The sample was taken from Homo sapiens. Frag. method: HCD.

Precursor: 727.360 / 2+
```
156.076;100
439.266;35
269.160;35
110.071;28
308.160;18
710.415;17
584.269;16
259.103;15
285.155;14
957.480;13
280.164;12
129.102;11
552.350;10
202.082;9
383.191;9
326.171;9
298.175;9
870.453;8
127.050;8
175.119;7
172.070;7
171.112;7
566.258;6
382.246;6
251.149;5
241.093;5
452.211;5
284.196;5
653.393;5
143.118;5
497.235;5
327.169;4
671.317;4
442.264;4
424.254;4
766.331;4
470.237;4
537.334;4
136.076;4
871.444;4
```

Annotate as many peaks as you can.
y1 156.076, y4 439.266, y2 269.160, immonium H 110.071, b3-H2O 308.160, y7 710.415, b6 584.269, int. GNS 259.103, int. IGN 285.155, y9 957.480, y5 552.350, int. NS 202.082, b4 383.191, b3 326.171, a3 298.175, y8 870.453, int. GN 172.070, int. IG 171.112, b6-H2O 566.258, y3 382.246, y2-H2O 251.149, int. GNS-H2O 241.093, int. IGL 284.196, y6 653.393, int. IG-CO 143.118, b5 497.235, y9-H2O++ 470.237

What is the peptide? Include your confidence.
(pyro)-QTIGNSC(cam)GTIGLIH [confident, 99%]

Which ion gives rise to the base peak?
m/z 156.076 is assigned as y1, that is, the last residue (H), charge 1+.

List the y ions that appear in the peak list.
y1, y2, y3, y4, y5, y6, y7, y8 and y9.

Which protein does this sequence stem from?
Ubiquitin carboxyl-terminal hydrolase isozyme L1 (UCHL1, P09936), residues 84 to 97.

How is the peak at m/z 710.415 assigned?
The signal at m/z 710.415 is annotated y7: the last 7 residues (GTIGLIH), charge 1+.